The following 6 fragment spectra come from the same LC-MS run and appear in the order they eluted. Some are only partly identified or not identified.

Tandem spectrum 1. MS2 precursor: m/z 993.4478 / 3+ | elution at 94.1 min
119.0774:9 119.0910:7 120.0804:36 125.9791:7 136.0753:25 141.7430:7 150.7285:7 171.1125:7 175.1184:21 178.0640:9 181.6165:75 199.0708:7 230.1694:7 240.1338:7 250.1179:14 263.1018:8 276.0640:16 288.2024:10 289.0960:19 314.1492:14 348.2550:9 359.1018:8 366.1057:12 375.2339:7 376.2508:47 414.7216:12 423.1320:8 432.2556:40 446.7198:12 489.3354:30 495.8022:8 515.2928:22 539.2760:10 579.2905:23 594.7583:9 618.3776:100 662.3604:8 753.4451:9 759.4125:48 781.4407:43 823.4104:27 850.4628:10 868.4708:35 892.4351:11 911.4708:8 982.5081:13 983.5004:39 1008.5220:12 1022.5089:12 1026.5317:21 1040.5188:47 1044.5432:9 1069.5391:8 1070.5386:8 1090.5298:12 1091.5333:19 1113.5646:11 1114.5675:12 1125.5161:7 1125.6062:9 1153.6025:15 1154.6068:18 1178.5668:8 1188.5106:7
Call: [TMTpro]-ALEYSN[Deamidated]GIFDC[Carbamidomethyl]QSPT[Phospho]SPFM[Oxidation]GSLR
Confidence: 90%
Other contenders: none close
Calculated monoisotopic mass: 2977.3200 Da | Share of listed intensity explained: 70%
Peak identities:
119.0774 9 n/a
119.0910 7 n/a
120.0804 36 immonium F
125.9791 7 n/a
136.0753 25 immonium Y
141.7430 7 n/a
150.7285 7 n/a
171.1125 7 int GI
175.1184 21 y1
178.0640 9 n/a
181.6165 75 n/a
199.0708 7 n/a
230.1694 7 n/a
240.1338 7 n/a
250.1179 14 n/a
263.1018 8 int FD
276.0640 16 int DC[Carbamidomethyl]
288.2024 10 y2
289.0960 19 int C[Carbamidomethyl]Q
314.1492 14 n/a
348.2550 9 a1
359.1018 8 n/a
366.1057 12 int SPT[Phospho]
375.2339 7 y3
376.2508 47 b1
414.7216 12 n/a
423.1320 8 int FDC[Carbamidomethyl]
432.2556 40 y4
446.7198 12 y8-H2O++
489.3354 30 b2
495.8022 8 n/a
515.2928 22 y5-CH4SO
539.2760 10 n/a
579.2905 23 y5
594.7583 9 y10++
618.3776 100 b3
662.3604 8 y6-CH4SO
753.4451 9 a4
759.4125 48 y7-CH4SO
781.4407 43 b4
823.4104 27 y7
850.4628 10 b5-H2O
868.4708 35 b5
892.4351 11 y8-H2O
911.4708 8 n/a
982.5081 13 n/a
983.5004 39 b6
1008.5220 12 n/a
1022.5089 12 b7-H2O
1026.5317 21 n/a
1040.5188 47 b7
1044.5432 9 n/a
1069.5391 8 n/a
1070.5386 8 n/a
1090.5298 12 y10-H3PO4
1091.5333 19 n/a
1113.5646 11 n/a
1114.5675 12 n/a
1125.5161 7 n/a
1125.6062 9 a8
1153.6025 15 b8
1154.6068 18 b8 iso1
1178.5668 8 n/a
1188.5106 7 y10

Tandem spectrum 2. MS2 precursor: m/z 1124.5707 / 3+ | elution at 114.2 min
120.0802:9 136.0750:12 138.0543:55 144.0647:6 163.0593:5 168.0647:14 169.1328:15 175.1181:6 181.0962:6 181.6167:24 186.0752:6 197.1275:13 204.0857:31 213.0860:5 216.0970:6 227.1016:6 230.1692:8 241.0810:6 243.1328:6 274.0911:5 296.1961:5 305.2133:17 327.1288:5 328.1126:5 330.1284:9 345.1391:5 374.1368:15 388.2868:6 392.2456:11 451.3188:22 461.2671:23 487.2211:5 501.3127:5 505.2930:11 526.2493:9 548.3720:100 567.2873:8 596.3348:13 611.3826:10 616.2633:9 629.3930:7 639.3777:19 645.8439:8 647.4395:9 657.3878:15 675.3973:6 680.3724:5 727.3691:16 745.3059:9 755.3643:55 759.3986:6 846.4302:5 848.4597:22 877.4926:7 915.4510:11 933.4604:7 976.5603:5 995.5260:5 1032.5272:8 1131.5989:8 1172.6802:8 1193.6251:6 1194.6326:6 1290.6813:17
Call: [TMTpro]-SS[Phospho]PVPEM[Oxidation]LEESQELLEPVVDDVPK[TMTpro] as its M+1 isotope
Confidence: 90%
Other contenders: none close
Calculated monoisotopic mass: 3369.6800 Da | Share of listed intensity explained: 45%
Peak identities:
120.0802 9 n/a
136.0750 12 n/a
138.0543 55 n/a
144.0647 6 n/a
163.0593 5 n/a
168.0647 14 n/a
169.1328 15 n/a
175.1181 6 n/a
181.0962 6 n/a
181.6167 24 n/a
186.0752 6 n/a
197.1275 13 n/a
204.0857 31 n/a
213.0860 5 n/a
216.0970 6 n/a
227.1016 6 n/a
230.1692 8 n/a
241.0810 6 n/a
243.1328 6 n/a
274.0911 5 n/a
296.1961 5 int PVV
305.2133 17 tag ion
327.1288 5 int ESQ-H2O
328.1126 5 n/a
330.1284 9 int VDD
345.1391 5 int ESQ
374.1368 15 int PEM[Oxidation]
388.2868 6 n/a
392.2456 11 b1
451.3188 22 y1
461.2671 23 b2-H3PO4
487.2211 5 int PEM[Oxidation]L
501.3127 5 n/a
505.2930 11 n/a
526.2493 9 int PVVDD
548.3720 100 y2
567.2873 8 n/a
596.3348 13 n/a
611.3826 10 n/a
616.2633 9 int PEM[Oxidation]LE
629.3930 7 n/a
639.3777 19 n/a
645.8439 8 n/a
647.4395 9 y3
657.3878 15 b4-H3PO4
675.3973 6 n/a
680.3724 5 n/a
727.3691 16 a4
745.3059 9 int PEM[Oxidation]LEE
755.3643 55 b4
759.3986 6 n/a
846.4302 5 n/a
848.4597 22 n/a
877.4926 7 y5
915.4510 11 n/a
933.4604 7 n/a
976.5603 5 y6
995.5260 5 n/a
1032.5272 8 n/a
1131.5989 8 n/a
1172.6802 8 y8
1193.6251 6 n/a
1194.6326 6 n/a
1290.6813 17 n/a

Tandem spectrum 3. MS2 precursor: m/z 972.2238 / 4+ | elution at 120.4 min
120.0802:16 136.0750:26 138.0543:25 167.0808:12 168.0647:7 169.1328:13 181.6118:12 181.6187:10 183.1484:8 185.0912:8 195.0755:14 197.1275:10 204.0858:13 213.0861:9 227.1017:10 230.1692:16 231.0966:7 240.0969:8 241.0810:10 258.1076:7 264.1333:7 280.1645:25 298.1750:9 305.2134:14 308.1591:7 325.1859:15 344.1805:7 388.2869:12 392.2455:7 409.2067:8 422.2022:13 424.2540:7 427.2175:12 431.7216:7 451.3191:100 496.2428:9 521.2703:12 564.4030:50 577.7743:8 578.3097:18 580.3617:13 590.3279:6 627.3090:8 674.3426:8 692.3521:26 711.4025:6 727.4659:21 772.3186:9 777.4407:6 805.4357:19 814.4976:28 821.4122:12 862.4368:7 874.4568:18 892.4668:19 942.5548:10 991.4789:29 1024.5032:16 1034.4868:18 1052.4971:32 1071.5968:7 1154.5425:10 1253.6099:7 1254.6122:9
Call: [TMTpro]-SADNLSC[Carbamidomethyl]PS[Phospho]PLNVMEPVTELM[Oxidation]QEQSYLK[TMTpro] as its M+1 isotope
Confidence: 50%
Other contenders: [TMTpro]-SADNLSC[Carbamidomethyl]PS[Phospho]PLNVM[Oxidation]EPVTELMQEQSYLK[TMTpro] as its M+1 isotope (confidence 40%)
Peak identities, taking the likeliest candidate:
120.0802 16 n/a
136.0750 26 immonium Y
138.0543 25 n/a
167.0808 12 n/a
168.0647 7 n/a
169.1328 13 int PV-CO
181.6118 12 n/a
181.6187 10 n/a
183.1484 8 n/a
185.0912 8 n/a
195.0755 14 n/a
197.1275 10 int PV
204.0858 13 n/a
213.0861 9 int TE-H2O
227.1017 10 int EP
230.1692 16 n/a
231.0966 7 int TE
240.0969 8 int QE-H2O
241.0810 10 n/a
258.1076 7 int QE
264.1333 7 n/a
280.1645 25 int PVT-H2O
298.1750 9 int PVT
305.2134 14 tag ion
308.1591 7 n/a
325.1859 15 int PLN
344.1805 7 int TEL
388.2869 12 n/a
392.2455 7 b1
409.2067 8 n/a
422.2022 13 n/a
424.2540 7 int PLNV
427.2175 12 int EPVT
431.7216 7 n/a
451.3191 100 y1
496.2428 9 n/a
521.2703 12 n/a
564.4030 50 y2
577.7743 8 n/a
578.3097 18 b3
580.3617 13 n/a
590.3279 6 n/a
627.3090 8 n/a
674.3426 8 b4-H2O
692.3521 26 b4
711.4025 6 n/a
727.4659 21 y3
772.3186 9 n/a
777.4407 6 a5
805.4357 19 b5
814.4976 28 y4
821.4122 12 n/a
862.4368 7 n/a
874.4568 18 b6-H2O
892.4668 19 b6
942.5548 10 y5
991.4789 29 n/a
1024.5032 16 a7
1034.4868 18 b7-H2O
1052.4971 32 b7
1071.5968 7 y6
1154.5425 10 n/a
1253.6099 7 n/a
1254.6122 9 n/a

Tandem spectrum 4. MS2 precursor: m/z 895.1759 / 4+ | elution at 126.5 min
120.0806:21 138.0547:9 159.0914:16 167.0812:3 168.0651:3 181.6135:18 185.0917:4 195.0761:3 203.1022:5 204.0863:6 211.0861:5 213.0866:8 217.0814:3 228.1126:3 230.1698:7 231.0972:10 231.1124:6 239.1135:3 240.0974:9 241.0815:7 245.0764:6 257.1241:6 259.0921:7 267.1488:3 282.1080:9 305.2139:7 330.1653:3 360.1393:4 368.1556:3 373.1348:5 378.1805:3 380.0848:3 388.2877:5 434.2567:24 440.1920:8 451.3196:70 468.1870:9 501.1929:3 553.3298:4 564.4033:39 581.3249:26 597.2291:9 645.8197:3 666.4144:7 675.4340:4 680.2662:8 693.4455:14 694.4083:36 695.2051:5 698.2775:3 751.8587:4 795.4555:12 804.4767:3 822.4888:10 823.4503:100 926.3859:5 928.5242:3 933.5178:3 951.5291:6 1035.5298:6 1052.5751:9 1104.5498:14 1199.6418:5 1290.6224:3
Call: [TMTpro]-EFLEPDS[Phospho]WETLDQQ[Deamidated]QFFTEEELK[TMTpro]
Confidence: 25%
Other contenders: [TMTpro]-EFLEPDS[Phospho]WETLDQQQ[Deamidated]FFTEEELK[TMTpro] (confidence 20%); [TMTpro]-EFLEPDS[Phospho]WETLDQ[Deamidated]QQFFTEEELK[TMTpro] (confidence 20%); [TMTpro]-EFLEPDS[Phospho]WETLDQQQFFTEEELK[TMTpro] as its M+1 isotope (confidence 20%)
Peak identities, taking the likeliest candidate:
120.0806 21 immonium F
138.0547 9 n/a
159.0914 16 immonium W
167.0812 3 n/a
168.0651 3 n/a
181.6135 18 n/a
185.0917 4 int PD-CO
195.0761 3 n/a
203.1022 5 int ET-CO
204.0863 6 n/a
211.0861 5 n/a
213.0866 8 int PD
217.0814 3 n/a
228.1126 3 n/a
230.1698 7 n/a
231.0972 10 int ET
231.1124 6 n/a
239.1135 3 n/a
240.0974 9 n/a
241.0815 7 int EE-H2O
245.0764 6 n/a
257.1241 6 n/a
259.0921 7 int EE
267.1488 3 n/a
282.1080 9 n/a
305.2139 7 tag ion
330.1653 3 int TLD
360.1393 4 int TEE
368.1556 3 n/a
373.1348 5 int DQQ[Deamidated]
378.1805 3 n/a
380.0848 3 int PDS[Phospho]
388.2877 5 n/a
434.2567 24 b1
440.1920 8 n/a
451.3196 70 y1
468.1870 9 n/a
501.1929 3 int DQQ[Deamidated]Q
553.3298 4 a2
564.4033 39 y2
581.3249 26 b2
597.2291 9 n/a
645.8197 3 n/a
666.4144 7 a3
675.4340 4 y3-H2O
680.2662 8 n/a
693.4455 14 y3
694.4083 36 b3
695.2051 5 int PDS[Phospho]WE
698.2775 3 n/a
751.8587 4 n/a
795.4555 12 a4
804.4767 3 y4-H2O
822.4888 10 y4
823.4503 100 b4
926.3859 5 n/a
928.5242 3 n/a
933.5178 3 y5-H2O
951.5291 6 y5
1035.5298 6 b6
1052.5751 9 y6
1104.5498 14 b7-H3PO4
1199.6418 5 y7
1290.6224 3 b8-H3PO4

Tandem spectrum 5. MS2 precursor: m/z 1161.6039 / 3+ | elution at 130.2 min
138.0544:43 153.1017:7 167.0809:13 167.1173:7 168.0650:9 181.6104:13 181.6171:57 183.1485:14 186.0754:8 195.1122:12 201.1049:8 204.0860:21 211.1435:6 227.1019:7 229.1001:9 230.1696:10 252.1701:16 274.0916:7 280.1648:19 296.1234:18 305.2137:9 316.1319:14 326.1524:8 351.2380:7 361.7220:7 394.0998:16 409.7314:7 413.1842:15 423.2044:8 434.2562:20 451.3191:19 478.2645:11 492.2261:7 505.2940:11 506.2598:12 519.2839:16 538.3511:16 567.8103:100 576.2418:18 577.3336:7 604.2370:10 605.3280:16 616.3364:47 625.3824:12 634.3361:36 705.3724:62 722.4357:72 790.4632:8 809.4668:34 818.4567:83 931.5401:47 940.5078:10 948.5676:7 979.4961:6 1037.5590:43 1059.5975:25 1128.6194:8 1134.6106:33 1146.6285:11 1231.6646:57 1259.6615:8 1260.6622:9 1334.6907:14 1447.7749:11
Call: [TMTpro]-EAEALLQSMGLTPES[Phospho]PIVPPPMSPSSK[TMTpro] as its M+1 isotope
Confidence: 60%
Other contenders: [TMTpro]-EAEALLQSMGLT[Phospho]PESPIVPPPMSPSSK[TMTpro] as its M+1 isotope (confidence 35%)
Peak identities, taking the likeliest candidate:
138.0544 43 n/a
153.1017 7 n/a
167.0809 13 n/a
167.1173 7 int PP-CO
168.0650 9 n/a
181.6104 13 n/a
181.6171 57 n/a
183.1485 14 int PI-CO
186.0754 8 n/a
195.1122 12 int PP
201.1049 8 int PM-CO
204.0860 21 n/a
211.1435 6 int PI
227.1019 7 int PE
229.1001 9 int PM
230.1696 10 n/a
252.1701 16 n/a
274.0916 7 n/a
280.1648 19 n/a
296.1234 18 n/a
305.2137 9 tag ion
316.1319 14 int PMS
326.1524 8 int PPM
351.2380 7 n/a
361.7220 7 y4++
394.0998 16 int PES[Phospho]
409.7314 7 n/a
413.1842 15 int PPMS
423.2044 8 int PPPM
434.2562 20 b1
451.3191 19 y1
478.2645 11 n/a
492.2261 7 n/a
505.2940 11 b2
506.2598 12 n/a
519.2839 16 y7++
538.3511 16 y2
567.8103 100 y8++
576.2418 18 n/a
577.3336 7 n/a
604.2370 10 int PES[Phospho]PI
605.3280 16 n/a
616.3364 47 y9++
625.3824 12 y3
634.3361 36 b3
705.3724 62 b4
722.4357 72 y4
790.4632 8 a5
809.4668 34 y5
818.4567 83 b5
931.5401 47 b6
940.5078 10 y6
948.5676 7 n/a
979.4961 6 n/a
1037.5590 43 y7
1059.5975 25 b7
1128.6194 8 n/a
1134.6106 33 y8
1146.6285 11 b8
1231.6646 57 y9
1259.6615 8 b9-H2O
1260.6622 9 b9-H2O iso1
1334.6907 14 b10
1447.7749 11 b11

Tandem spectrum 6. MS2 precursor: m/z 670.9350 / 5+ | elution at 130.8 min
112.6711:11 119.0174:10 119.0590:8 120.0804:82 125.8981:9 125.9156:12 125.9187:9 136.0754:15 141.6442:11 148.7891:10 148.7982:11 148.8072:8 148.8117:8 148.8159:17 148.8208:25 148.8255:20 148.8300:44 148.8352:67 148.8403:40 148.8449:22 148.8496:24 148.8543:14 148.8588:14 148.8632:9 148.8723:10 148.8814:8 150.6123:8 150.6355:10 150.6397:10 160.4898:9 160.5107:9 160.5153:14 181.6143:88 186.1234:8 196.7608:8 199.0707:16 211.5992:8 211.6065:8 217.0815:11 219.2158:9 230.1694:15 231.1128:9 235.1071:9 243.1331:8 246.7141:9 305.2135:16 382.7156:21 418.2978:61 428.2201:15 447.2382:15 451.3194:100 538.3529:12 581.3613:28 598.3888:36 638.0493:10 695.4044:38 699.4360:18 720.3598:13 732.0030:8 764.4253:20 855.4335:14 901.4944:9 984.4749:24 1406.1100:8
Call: [TMTpro]-IYNC[Carbamidomethyl]ELENVAEFEGLTDFSDTFK[TMTpro] as its M+1 isotope
Confidence: 90%
Other contenders: none close
Calculated monoisotopic mass: 3348.6357 Da | Share of listed intensity explained: 35%
Peak identities:
112.6711 11 n/a
119.0174 10 n/a
119.0590 8 n/a
120.0804 82 immonium F
125.8981 9 n/a
125.9156 12 n/a
125.9187 9 n/a
136.0754 15 immonium Y
141.6442 11 n/a
148.7891 10 n/a
148.7982 11 n/a
148.8072 8 n/a
148.8117 8 n/a
148.8159 17 n/a
148.8208 25 n/a
148.8255 20 n/a
148.8300 44 n/a
148.8352 67 n/a
148.8403 40 n/a
148.8449 22 n/a
148.8496 24 n/a
148.8543 14 n/a
148.8588 14 n/a
148.8632 9 n/a
148.8723 10 n/a
148.8814 8 n/a
150.6123 8 n/a
150.6355 10 n/a
150.6397 10 n/a
160.4898 9 n/a
160.5107 9 n/a
160.5153 14 n/a
181.6143 88 n/a
186.1234 8 n/a
196.7608 8 n/a
199.0707 16 n/a
211.5992 8 n/a
211.6065 8 n/a
217.0815 11 n/a
219.2158 9 n/a
230.1694 15 n/a
231.1128 9 n/a
235.1071 9 n/a
243.1331 8 n/a
246.7141 9 n/a
305.2135 16 tag ion
382.7156 21 n/a
418.2978 61 b1
428.2201 15 n/a
447.2382 15 n/a
451.3194 100 y1
538.3529 12 n/a
581.3613 28 b2
598.3888 36 y2
638.0493 10 n/a
695.4044 38 b3
699.4360 18 y3
720.3598 13 n/a
732.0030 8 n/a
764.4253 20 n/a
855.4335 14 b4
901.4944 9 y5
984.4749 24 b5
1406.1100 8 n/a

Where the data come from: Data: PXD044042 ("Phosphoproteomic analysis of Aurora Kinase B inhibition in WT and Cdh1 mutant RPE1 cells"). The analysed material came from Homo sapiens. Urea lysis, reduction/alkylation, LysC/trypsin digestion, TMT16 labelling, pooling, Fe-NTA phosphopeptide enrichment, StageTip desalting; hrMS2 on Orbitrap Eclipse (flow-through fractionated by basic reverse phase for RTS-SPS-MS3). Recorded for this sample: strain: RPE1; material: cells; tmt mix: wild type and Cdh1 mutant, barasertib and untreated. Cleavage enzyme: trypsin. For these measurements the instrument was Orbitrap Eclipse and fragmentation was done by HCD.